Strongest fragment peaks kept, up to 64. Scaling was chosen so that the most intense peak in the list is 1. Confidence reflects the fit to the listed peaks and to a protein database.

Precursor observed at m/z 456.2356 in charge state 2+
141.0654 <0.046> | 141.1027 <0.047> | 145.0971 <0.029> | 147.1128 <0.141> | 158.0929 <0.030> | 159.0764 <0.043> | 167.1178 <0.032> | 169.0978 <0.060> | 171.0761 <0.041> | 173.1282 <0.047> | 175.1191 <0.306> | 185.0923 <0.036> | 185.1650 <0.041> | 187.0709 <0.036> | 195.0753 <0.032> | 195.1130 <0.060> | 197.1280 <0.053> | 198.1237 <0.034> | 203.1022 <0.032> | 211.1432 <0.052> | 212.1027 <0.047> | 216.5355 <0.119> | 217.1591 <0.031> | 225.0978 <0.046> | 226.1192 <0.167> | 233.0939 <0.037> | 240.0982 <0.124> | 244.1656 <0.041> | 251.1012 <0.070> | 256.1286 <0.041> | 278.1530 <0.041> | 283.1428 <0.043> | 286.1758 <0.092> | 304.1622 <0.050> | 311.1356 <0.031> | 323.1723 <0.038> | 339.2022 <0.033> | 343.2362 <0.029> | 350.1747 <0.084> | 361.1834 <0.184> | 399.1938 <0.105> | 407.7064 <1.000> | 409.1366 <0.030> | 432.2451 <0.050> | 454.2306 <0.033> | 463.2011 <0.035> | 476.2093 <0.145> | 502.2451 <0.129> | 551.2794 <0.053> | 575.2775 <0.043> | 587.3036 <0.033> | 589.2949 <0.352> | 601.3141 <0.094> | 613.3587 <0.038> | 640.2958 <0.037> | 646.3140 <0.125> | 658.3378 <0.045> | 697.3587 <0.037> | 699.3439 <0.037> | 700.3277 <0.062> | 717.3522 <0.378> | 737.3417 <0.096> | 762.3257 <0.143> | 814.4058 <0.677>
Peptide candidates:
1. PPAAAAEER | 90%
Mods: none
Precursor mass error: +6.4 ppm
Intensity explained: 51%
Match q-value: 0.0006
Taxon: Bos taurus
Residues the ladder does not order: A5-E7
Ion assignments:
175.12	y1
304.16	y2
575.28	y5
646.31	y6
717.35	y7
814.41	y8
407.71	y8++
195.11	b2
737.34	b8
158.09	y1-NH3
699.34	y7-H2O
700.33	y7-NH3
350.17	y7-H2O++
399.19	y8-NH3++
167.12	a2
141.10	internal-PA-CO
169.10	internal-PA

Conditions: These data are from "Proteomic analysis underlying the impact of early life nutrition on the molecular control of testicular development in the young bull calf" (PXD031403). The sample material stems from Bos taurus. Sample details: material: testes parenchyma. Digestion enzyme: trypsin. Instrument used: Q Exactive. Fragmentation used: HCD.